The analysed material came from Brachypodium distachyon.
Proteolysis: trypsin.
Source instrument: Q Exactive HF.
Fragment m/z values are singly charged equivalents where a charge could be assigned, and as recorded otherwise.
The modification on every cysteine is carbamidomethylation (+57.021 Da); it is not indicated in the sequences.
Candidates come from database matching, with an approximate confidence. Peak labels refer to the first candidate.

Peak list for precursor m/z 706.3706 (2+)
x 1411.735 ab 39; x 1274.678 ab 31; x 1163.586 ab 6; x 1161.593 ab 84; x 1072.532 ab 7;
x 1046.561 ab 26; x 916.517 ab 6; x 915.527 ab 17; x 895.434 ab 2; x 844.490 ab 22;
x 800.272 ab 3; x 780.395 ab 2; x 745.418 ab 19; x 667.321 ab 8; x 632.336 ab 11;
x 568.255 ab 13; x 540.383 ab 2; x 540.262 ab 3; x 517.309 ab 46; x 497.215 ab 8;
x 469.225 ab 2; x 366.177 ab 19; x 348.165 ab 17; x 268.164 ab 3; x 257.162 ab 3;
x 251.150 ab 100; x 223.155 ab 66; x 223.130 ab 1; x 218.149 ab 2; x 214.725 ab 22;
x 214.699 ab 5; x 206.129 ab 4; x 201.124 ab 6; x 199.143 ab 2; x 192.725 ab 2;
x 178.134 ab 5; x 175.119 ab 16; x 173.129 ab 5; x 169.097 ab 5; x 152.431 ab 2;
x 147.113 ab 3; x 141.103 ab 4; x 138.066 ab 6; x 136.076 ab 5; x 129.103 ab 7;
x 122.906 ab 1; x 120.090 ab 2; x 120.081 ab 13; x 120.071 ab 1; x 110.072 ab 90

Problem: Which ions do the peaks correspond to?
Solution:
y1	175.119
y5	517.309
y6	632.336
y7	745.418
y8	844.490
y9	915.527
y10	1046.561
y11	1161.593
y12	1274.678
b2	251.150
b3	366.177
b4	497.215
b5	568.255
b6	667.321
b8	895.434
y2-NH3	257.162
b3-H2O	348.165
a2	223.155
a4	469.225
a5	540.262
precursor	1411.735
int(VV)	199.143
imm H	110.072

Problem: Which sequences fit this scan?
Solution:
* HLDMAVLDGSVVR (0.99)

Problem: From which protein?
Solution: Uncharacterized protein (LOC100827723, I1IQE0), residues 181 to 193.

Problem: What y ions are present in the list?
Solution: y1, y5, y6, y7, y8, y9, y10, y11 and y12.

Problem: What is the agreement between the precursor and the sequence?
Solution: Referenced to the computed m/z of 706.3717, the error is -1.6 ppm.